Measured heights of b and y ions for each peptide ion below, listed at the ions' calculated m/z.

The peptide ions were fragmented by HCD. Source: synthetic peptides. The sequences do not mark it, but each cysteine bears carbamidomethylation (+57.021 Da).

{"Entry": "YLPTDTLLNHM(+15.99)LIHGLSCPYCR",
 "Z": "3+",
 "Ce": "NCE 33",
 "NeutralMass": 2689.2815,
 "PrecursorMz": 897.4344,
 "data": [[175.119, 1.000, "y1"], [277.155, 0.529, "b2"], [887.403, 0.497, "y14++"], [1048.519, 0.435, "b18++"], [1108.524, 0.530, "y18++"]]}

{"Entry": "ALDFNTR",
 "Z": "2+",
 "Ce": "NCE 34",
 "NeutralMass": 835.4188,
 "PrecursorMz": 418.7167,
 "data": [[175.119, 0.604, "y1"], [185.128, 0.154, "b2"], [276.167, 0.058, "y2"], [300.155, 0.038, "b3"], [383.198, 0.048, "y6++"], [390.210, 0.153, "y3"], [537.278, 0.619, "y4"], [652.305, 1.000, "y5"], [765.389, 0.080, "y6"]]}

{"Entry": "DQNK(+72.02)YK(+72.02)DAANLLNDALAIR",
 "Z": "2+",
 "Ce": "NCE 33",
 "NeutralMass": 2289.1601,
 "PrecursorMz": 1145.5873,
 "data": [[175.119, 0.409, "y1"], [244.093, 0.455, "b2"], [288.203, 0.179, "y2"], [358.136, 0.259, "b3"], [359.240, 0.354, "y3"], [472.324, 0.159, "y4"], [543.361, 0.673, "y5"], [558.252, 0.751, "b4"], [658.388, 0.183, "y6"], [721.315, 0.119, "b5"], [772.431, 0.414, "y7"], [885.515, 0.486, "y8"], [921.431, 0.062, "b6"], [998.599, 0.343, "y9"], [1107.495, 0.059, "b8"], [1112.642, 0.574, "y10"], [1178.532, 0.023, "b9"], [1183.679, 0.680, "y11"], [1254.716, 0.727, "y12"], [1369.743, 1.000, "y13"], [1405.659, 0.019, "b11"], [1569.859, 0.751, "y14"], [1732.923, 0.482, "y15"], [1933.039, 0.035, "y16"]]}

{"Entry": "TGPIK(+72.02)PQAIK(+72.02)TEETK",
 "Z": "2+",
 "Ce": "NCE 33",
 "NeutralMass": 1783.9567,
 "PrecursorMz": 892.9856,
 "data": [[147.113, 0.087, "y1"], [159.076, 0.016, "b2"], [248.160, 0.105, "y2"], [256.129, 0.127, "b3"], [369.213, 0.174, "b4"], [569.329, 0.130, "b5"], [607.293, 0.094, "y5"], [608.825, 0.030, "y10++"], [708.883, 0.048, "y11++"], [807.409, 0.134, "y6"], [813.951, 0.026, "y13++"], [920.494, 0.054, "y7"], [991.531, 0.083, "y8"], [1119.589, 0.030, "y9"], [1216.642, 1.000, "y10"], [1416.758, 0.126, "y11"]]}

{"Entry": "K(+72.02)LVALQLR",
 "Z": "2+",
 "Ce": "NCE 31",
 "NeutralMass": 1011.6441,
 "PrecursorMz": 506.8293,
 "data": [[175.119, 0.186, "y1"], [288.203, 0.051, "y2"], [314.207, 0.308, "b2"], [413.276, 0.173, "b3"], [416.262, 0.084, "y3"], [484.313, 0.040, "b4"], [529.346, 0.118, "y4"], [597.397, 0.002, "b5"], [600.383, 0.395, "y5"], [699.451, 1.000, "y6"], [812.535, 0.224, "y7"]]}

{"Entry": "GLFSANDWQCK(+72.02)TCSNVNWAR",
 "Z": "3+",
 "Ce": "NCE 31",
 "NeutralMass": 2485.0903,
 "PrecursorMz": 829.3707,
 "data": [[171.113, 0.357, "b2"], [175.119, 0.586, "y1"], [246.156, 0.467, "y2"], [318.181, 0.285, "b3"], [323.177, 0.014, "y5++"], [432.235, 0.248, "y3"], [476.250, 0.068, "b5"], [503.730, 0.030, "y8++"], [546.278, 1.000, "y4"], [590.293, 0.041, "b6"], [645.347, 0.492, "y5"], [705.320, 0.062, "b7"], [734.327, 0.008, "y11++"], [759.390, 0.373, "y6"], [846.422, 0.809, "y7"], [891.396, 0.025, "y13++"], [891.400, 0.052, "b8"], [1019.458, 0.051, "b9"], [1027.938, 0.010, "b17++"], [1041.449, 0.039, "y16++"], [1107.500, 0.117, "y9"], [1379.605, 0.014, "b11"]]}

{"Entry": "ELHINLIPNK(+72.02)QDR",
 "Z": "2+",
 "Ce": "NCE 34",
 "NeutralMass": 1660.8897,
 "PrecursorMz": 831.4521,
 "data": [[175.119, 0.171, "y1"], [290.146, 0.016, "y2"], [380.193, 0.818, "b3"], [418.204, 0.020, "y3"], [493.277, 0.092, "b4"], [607.320, 0.132, "b5"], [618.321, 0.020, "y4"], [710.389, 0.062, "y11++"], [720.404, 0.151, "b6"], [732.363, 0.034, "y5"], [829.416, 1.000, "y6"], [833.488, 0.062, "b7"], [942.500, 0.313, "y7"], [1055.584, 0.216, "y8"], [1169.627, 0.867, "y9"], [1282.711, 0.454, "y10"], [1419.770, 0.032, "y11"]]}

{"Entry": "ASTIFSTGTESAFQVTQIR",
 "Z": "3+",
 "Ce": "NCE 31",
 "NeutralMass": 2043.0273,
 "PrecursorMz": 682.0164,
 "data": [[159.076, 0.210, "b2"], [175.119, 0.508, "y1"], [259.158, 0.022, "y4++"], [260.124, 0.132, "b3"], [288.203, 0.301, "y2"], [308.692, 0.046, "y5++"], [372.722, 0.025, "y6++"], [373.208, 0.135, "b4"], [416.262, 0.321, "y3"], [517.309, 1.000, "y4"], [520.277, 0.144, "b5"], [607.309, 0.120, "b6"], [616.378, 0.941, "y5"], [640.336, 0.089, "y11++"], [708.356, 0.004, "b7"], [744.436, 0.537, "y6"], [762.886, 0.008, "y14++"], [765.378, 0.007, "b8"], [836.420, 0.010, "y15++"], [866.425, 0.069, "b9"], [891.505, 0.742, "y7"], [962.542, 0.245, "y8"], [1049.574, 0.417, "y9"], [1082.500, 0.024, "b11"], [1153.537, 0.019, "b12"], [1178.616, 0.053, "y10"], [1336.686, 0.013, "y12"]]}

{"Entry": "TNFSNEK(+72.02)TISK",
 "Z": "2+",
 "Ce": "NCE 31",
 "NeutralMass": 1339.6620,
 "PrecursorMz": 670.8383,
 "data": [[147.113, 0.205, "y1"], [216.098, 1.000, "b2"], [234.145, 0.381, "y2"], [347.229, 0.123, "y3"], [363.166, 0.097, "b3"], [389.221, 0.009, "y6++"], [446.243, 0.005, "y7++"], [447.204, 0.008, "b7++"], [448.277, 0.185, "y4"], [450.198, 0.018, "b4"], [563.293, 0.010, "y9++"], [648.393, 0.180, "y5"], [693.284, 0.024, "b6"], [777.435, 0.135, "y6"], [891.478, 0.263, "y7"], [978.510, 0.491, "y8"], [994.448, 0.008, "b8"], [1107.532, 0.010, "b9"], [1125.579, 0.371, "y9"], [1239.622, 0.008, "y10"]]}

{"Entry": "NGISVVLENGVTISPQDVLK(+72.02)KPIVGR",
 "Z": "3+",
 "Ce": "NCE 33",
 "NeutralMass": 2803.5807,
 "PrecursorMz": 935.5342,
 "data": [[172.072, 0.355, "b2"], [175.119, 0.023, "y1"], [285.156, 1.000, "b3"], [372.188, 0.007, "b4"], [471.256, 0.049, "b5"], [570.325, 0.045, "b6"], [711.427, 0.011, "y12++"], [926.494, 0.336, "b9"], [983.516, 0.087, "b10"], [1183.632, 0.175, "b12"], [1508.880, 0.058, "y13"]]}

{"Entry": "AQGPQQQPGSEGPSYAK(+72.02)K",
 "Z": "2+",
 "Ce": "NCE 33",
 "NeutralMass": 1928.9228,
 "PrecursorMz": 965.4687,
 "data": [[147.113, 0.032, "y1"], [200.103, 0.038, "b2"], [257.124, 0.055, "b3"], [347.229, 0.103, "y2"], [354.177, 0.068, "b4"], [418.266, 0.094, "y3"], [482.236, 0.094, "b5"], [581.329, 0.032, "y4"], [596.796, 0.028, "y11++"], [610.294, 0.071, "b6"], [738.353, 0.074, "b7"], [765.414, 0.076, "y6"], [822.436, 0.185, "y7"], [837.410, 0.044, "y15++"], [865.921, 0.023, "y16++"], [951.478, 0.055, "y8"], [1038.510, 0.053, "y9"], [1095.532, 0.079, "y10"], [1108.502, 0.009, "b11"], [1192.584, 1.000, "y11"], [1320.643, 0.048, "y12"], [1448.702, 0.034, "y13"], [1576.760, 0.011, "y14"], [1730.834, 0.027, "y16"]]}